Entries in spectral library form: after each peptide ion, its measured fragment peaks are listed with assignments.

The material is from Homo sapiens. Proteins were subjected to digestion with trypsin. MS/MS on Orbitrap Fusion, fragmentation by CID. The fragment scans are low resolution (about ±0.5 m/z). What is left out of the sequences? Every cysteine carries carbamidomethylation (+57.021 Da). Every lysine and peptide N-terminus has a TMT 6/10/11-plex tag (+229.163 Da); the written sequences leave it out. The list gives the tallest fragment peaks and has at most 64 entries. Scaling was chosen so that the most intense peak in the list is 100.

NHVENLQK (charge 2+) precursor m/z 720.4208
- (230.2) 15
- (316.1) 4
- (344.3) 24 [b1]
- (376.2) 26 [y1]
- (453.3) 15 [a2]
- (463.3) 7 [b2-H2O]
- (481.3) 35 [b2]
- (482.2) 5 [b2 13C]
- (487.3) 5 [y2-NH3]
- (504.3) 20 [y2]
- (548.7) 4
- (552.4) 6 [a3]
- (580.3) 36 [b3]
- (581.4) 4 [b3 13C]
- (587.4) 5
- (617.4) 12 [y3]
- (618.5) 3 [y3 13C]
- (633.3) 6
- (641.3) 15
- (642.0) 13
- (643.1) 8
- (688.7) 5
- (689.7) 3
- (692.6) 3
- (697.8) 6
- (702.7) 8
- (703.4) 10
- (709.4) 23 [b4]
- (710.7) 7
- (711.8) 100 [precursor-H2O++]
- (712.5) 33
- (731.5) 24 [y4]
- (732.4) 6 [y4 13C]
- (823.4) 14 [b5]
- (824.4) 4 [b5 13C]
- (842.6) 7 [y5-H2O]
- (843.5) 6
- (852.5) 3
- (860.6) 45 [y5]
- (861.5) 13 [y5 13C]
- (908.5) 4 [a6]
- (936.5) 12 [b6]
- (937.4) 6 [b6 13C]
- (959.6) 30 [y6]
- (960.6) 9 [y6 13C]
- (976.5) 4
- (1064.6) 17 [b7]
- (1065.5) 8 [b7 13C]
- (1082.6) 5
- (1096.7) 20 [y7]
- (1097.7) 6 [y7 13C]
- (1209.7) 3
- (1210.7) 13
- (1211.5) 4
- (1264.7) 6
- (1265.7) 5
- (1266.7) 4
- (1267.8) 4
- (1280.8) 8
- (1281.8) 26
- (1282.8) 31
- (1283.7) 21
- (1284.7) 29
- (1285.8) 11
Confidence: very high, 99%

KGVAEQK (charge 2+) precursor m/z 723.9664
- (230.1) 32
- (376.2) 25 [y1]
- (487.3) 14 [y2-NH3]
- (504.3) 50 [y2]
- (505.4) 10 [y2 13C]
- (559.5) 13 [a1]
- (583.2) 9
- (584.0) 10
- (587.4) 59 [b1]
- (588.4) 13 [b1 13C]
- (633.4) 13 [y3]
- (636.2) 17
- (644.8) 51
- (645.5) 59
- (646.6) 18
- (653.5) 13
- (670.5) 21
- (678.6) 10
- (687.2) 10
- (688.1) 17
- (690.5) 19
- (691.6) 18
- (692.3) 15
- (693.4) 19
- (694.5) 15
- (696.6) 9
- (699.5) 11
- (701.4) 24
- (702.1) 20
- (703.1) 16
- (703.9) 10
- (704.5) 49 [y4]
- (705.4) 38
- (706.4) 88
- (708.5) 15
- (711.9) 21
- (713.1) 12
- (715.1) 89 [precursor-H2O++]
- (715.8) 24
- (717.9) 9
- (743.5) 18 [b3]
- (803.5) 13 [y5]
- (814.5) 21 [b4]
- (819.1) 21
- (825.1) 13
- (860.5) 76 [y6]
- (861.6) 20 [y6 13C]
- (864.4) 10
- (943.6) 61 [b5]
- (944.7) 16 [b5 13C]
- (970.8) 10
- (997.4) 10
- (1006.0) 16
- (1006.8) 23
- (1007.8) 23
- (1071.6) 29 [b6]
- (1089.7) 13
- (1217.8) 17
- (1218.8) 13
- (1288.8) 92
- (1289.8) 100
- (1290.8) 34
- (1291.8) 44
- (1292.7) 13
Confidence: very high, 99%

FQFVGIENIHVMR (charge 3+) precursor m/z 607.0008
- (230.1) 20
- (306.1) 30 [y2]
- (343.2) 27
- (376.3) 55
- (377.4) 14
- (385.3) 16 [y6++]
- (404.6) 20
- (405.2) 34 [y3]
- (445.4) 26
- (493.7) 14
- (505.4) 18 [b2]
- (506.3) 17
- (523.3) 21
- (526.2) 14
- (534.9) 36 [y9++]
- (542.3) 100 [y4]
- (543.1) 38 [y4 13C]
- (566.4) 35
- (567.5) 24
- (580.4) 28
- (588.8) 19
- (589.7) 13
- (591.7) 23
- (594.5) 16
- (595.4) 43
- (598.3) 37
- (600.2) 24
- (601.3) 45 [precursor-H2O+++]
- (602.4) 15
- (619.3) 19
- (639.5) 29 [b9++]
- (640.5) 26
- (652.4) 70 [b3]
- (655.4) 18 [y5]
- (667.0) 42
- (667.8) 21
- (688.8) 16
- (690.5) 14
- (700.5) 16
- (708.1) 57 [b10++]
- (711.4) 17
- (751.5) 33 [b4]
- (752.4) 15 [b4 13C]
- (757.5) 40 [b11++]
- (769.4) 51 [y6]
- (773.5) 34
- (780.8) 15
- (808.5) 91 [b5]
- (809.5) 16 [b5 13C]
- (815.6) 14
- (823.1) 19 [b12++]
- (849.3) 25
- (870.5) 23
- (898.5) 44 [y7]
- (899.6) 20 [y7 13C]
- (918.9) 14
- (921.6) 23 [b6]
- (1050.4) 14
- (1055.7) 19
- (1056.7) 14
- (1057.8) 18
- (1058.8) 22
- (1068.6) 28 [y9]
- (1164.6) 24 [b8]
Confidence: very high, 99%

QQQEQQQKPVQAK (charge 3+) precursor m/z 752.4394
- (230.1) 6
- (358.1) 10 [b1]
- (376.2) 12 [y1]
- (447.3) 9 [y2]
- (486.3) 11 [b2]
- (565.1) 23 [y6++]
- (565.8) 6
- (575.5) 14 [y3]
- (614.4) 6 [b3]
- (615.5) 8
- (650.2) 5
- (671.9) 7
- (673.6) 8
- (674.4) 13 [y4]
- (684.8) 6
- (693.1) 13 [y8++]
- (694.4) 6
- (700.3) 11
- (716.8) 6
- (720.0) 16
- (721.4) 10
- (729.0) 30
- (730.6) 10
- (732.0) 6
- (733.0) 8
- (734.5) 35
- (735.4) 24
- (736.2) 5
- (738.4) 7
- (739.7) 9
- (740.8) 12
- (742.9) 36 [b8++]
- (743.6) 70
- (744.4) 7
- (746.7) 21 [precursor-H2O+++]
- (771.5) 76 [y5]
- (772.5) 19 [y5 13C]
- (773.4) 6
- (792.8) 7
- (840.7) 8
- (841.5) 12
- (871.4) 5 [b5]
- (885.7) 10 [y11++]
- (904.9) 15 [b11++]
- (932.5) 5
- (940.8) 9 [b12++ or y12-H2O++]
- (941.7) 11
- (949.8) 17 [y12++]
- (1005.1) 9
- (1013.7) 19
- (1016.6) 6
- (1040.9) 16
- (1041.9) 15
- (1049.7) 100
- (1050.8) 66
- (1051.7) 12
- (1127.5) 15 [b7]
- (1128.6) 17 [y6]
- (1145.5) 8
- (1345.8) 5
- (1346.8) 11
- (1347.8) 9
- (1348.8) 10
- (1349.8) 6
Confidence: very high, 99%

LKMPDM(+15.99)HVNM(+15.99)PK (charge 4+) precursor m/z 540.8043
- (230.2) 6
- (262.1) 2
- (310.7) 2
- (367.8) 3
- (376.2) 3 [y1]
- (412.8) 2
- (434.2) 4
- (438.6) 2
- (443.3) 8
- (455.2) 3
- (467.3) 8
- (473.3) 17 [y2]
- (474.3) 2 [y2 13C]
- (475.2) 3
- (476.5) 10 [b8+++]
- (492.8) 3
- (495.5) 3
- (497.7) 2
- (504.7) 5
- (505.7) 2
- (509.0) 40
- (513.3) 2
- (514.5) 15 [b9+++]
- (515.8) 2
- (516.8) 4
- (519.0) 3
- (520.6) 15
- (521.5) 9
- (522.4) 36 [b5++]
- (523.2) 11
- (525.0) 100
- (526.1) 4
- (527.4) 10
- (528.4) 5
- (531.6) 6
- (532.5) 3
- (534.3) 2
- (535.2) 4
- (559.5) 8 [y7++]
- (560.5) 2
- (563.5) 12 [b10+++]
- (575.3) 2
- (577.1) 2
- (596.0) 3
- (614.9) 2
- (620.4) 3 [y3]
- (632.4) 3
- (644.8) 2
- (662.5) 2
- (664.0) 4
- (664.9) 5
- (665.6) 3 [y9++]
- (668.1) 3
- (670.4) 2
- (671.5) 2
- (714.1) 5
- (734.4) 8 [y4]
- (735.5) 3 [y4 13C]
- (738.4) 3
- (922.6) 4
- (923.7) 3
- (924.5) 2
- (925.6) 2
- (926.5) 2
Confidence: high, 95%

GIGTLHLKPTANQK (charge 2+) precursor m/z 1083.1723
- (376.4) 4 [y1]
- (558.4) 6 [b4]
- (618.5) 5 [y3]
- (643.5) 2 [a5]
- (671.5) 9 [b5]
- (689.5) 3 [y4]
- (734.7) 4
- (763.5) 3
- (780.6) 3 [a6]
- (808.5) 13 [b6]
- (814.0) 2
- (869.6) 3 [y6-H2O]
- (870.6) 5 [y6-NH3]
- (883.5) 7 [y12++]
- (886.8) 7
- (887.6) 40 [y6]
- (888.7) 5 [y6 13C]
- (895.6) 3 [b13++]
- (917.5) 2
- (921.6) 4 [b7]
- (922.2) 2
- (940.2) 4 [y13++]
- (968.7) 7
- (971.1) 3
- (972.3) 3
- (995.7) 3
- (1003.4) 2
- (1004.5) 14
- (1005.7) 6
- (1007.7) 2
- (1025.7) 2
- (1028.1) 2
- (1038.8) 2
- (1042.6) 3
- (1051.2) 100
- (1052.4) 6
- (1059.4) 2
- (1061.4) 9
- (1065.3) 6
- (1066.0) 3
- (1074.5) 8 [precursor-H2O++]
- (1218.9) 2
- (1226.6) 2
- (1244.8) 13 [y7]
- (1250.8) 10 [a8]
- (1260.8) 3 [b8-H2O]
- (1277.9) 3
- (1278.8) 26 [b8]
- (1279.9) 6 [b8 13C]
- (1285.1) 2
- (1357.9) 11 [y8]
- (1358.9) 3
- (1381.2) 2
- (1495.0) 12 [y9]
- (1496.0) 3 [y9 13C]
- (1537.5) 2
- (1548.2) 2
- (1608.2) 3
- (1662.2) 4 [b12]
- (1766.0) 2 [y12]
- (1808.1) 2
- (1849.1) 2
- (1936.5) 2
- (1990.1) 2
Confidence: very high, 99%